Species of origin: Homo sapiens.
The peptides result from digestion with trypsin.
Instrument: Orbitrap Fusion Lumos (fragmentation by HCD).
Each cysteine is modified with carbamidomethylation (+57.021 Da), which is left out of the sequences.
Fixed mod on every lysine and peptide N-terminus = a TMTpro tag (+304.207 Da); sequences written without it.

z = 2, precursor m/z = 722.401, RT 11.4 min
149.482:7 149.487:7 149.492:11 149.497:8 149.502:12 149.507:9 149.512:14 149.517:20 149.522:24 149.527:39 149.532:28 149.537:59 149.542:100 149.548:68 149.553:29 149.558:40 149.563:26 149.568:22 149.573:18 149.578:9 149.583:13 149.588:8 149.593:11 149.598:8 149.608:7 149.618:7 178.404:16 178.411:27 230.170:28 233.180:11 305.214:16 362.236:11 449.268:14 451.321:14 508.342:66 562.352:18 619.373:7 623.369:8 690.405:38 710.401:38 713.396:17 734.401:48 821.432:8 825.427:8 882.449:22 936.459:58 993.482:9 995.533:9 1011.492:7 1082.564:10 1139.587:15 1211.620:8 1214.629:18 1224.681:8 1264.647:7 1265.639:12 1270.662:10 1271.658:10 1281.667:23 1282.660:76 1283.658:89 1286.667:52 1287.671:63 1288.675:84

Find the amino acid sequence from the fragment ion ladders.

From precursor m/z 722.401 and charge 2+, the neutral mass comes to 1442.787 Da.

From the C-terminus, the y series, with water plus one proton (19.018) as its origin:
y1 451.321: +432.303 = K(+304.21)
y2 508.342: +57.021 = G
y3 623.369: +115.027 = D
y4 710.401: +87.032 = S
y5 825.427: +115.026 = D
y6 882.449: +57.022 = G
y7 995.533: +113.084 = L/I
y8 1082.564: +87.031 = S
Beyond the last y ion, up to the whole peptide (MH+): 361.23 = G with the terminal +304.21

In the b series, reading runs from the N-terminus and begins at a proton (1.007):
b1 362.236: +361.229 = G with the terminal +304.21
b2 449.268: +87.032 = S
b3 562.352: +113.084 = L/I
b4 619.373: +57.021 = G
b5 734.401: +115.028 = D
b6 821.432: +87.031 = S
b7 936.459: +115.027 = D
b8 993.482: +57.023 = G
Spacing between the final b ion and MH+ minus water: 432.30 = K(+304.21)

Result: GSLGDSDGK, 1442.786 Da (calculated). Note that the steps do not separate L from I.

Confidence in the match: 99%
Annotated peaks: 305.214 cleaved tag | 362.236 b1 | 449.268 b2 | 451.321 y1 | 508.342 y2 | 562.352 b3 | 619.373 b4 | 623.369 y3 | 710.401 y4 | 713.396 parent-H2O++ | 734.401 b5 | 821.432 b6 | 825.427 y5 | 882.449 y6 | 936.459 b7 | 993.482 b8 | 995.533 y7 | 1082.564 y8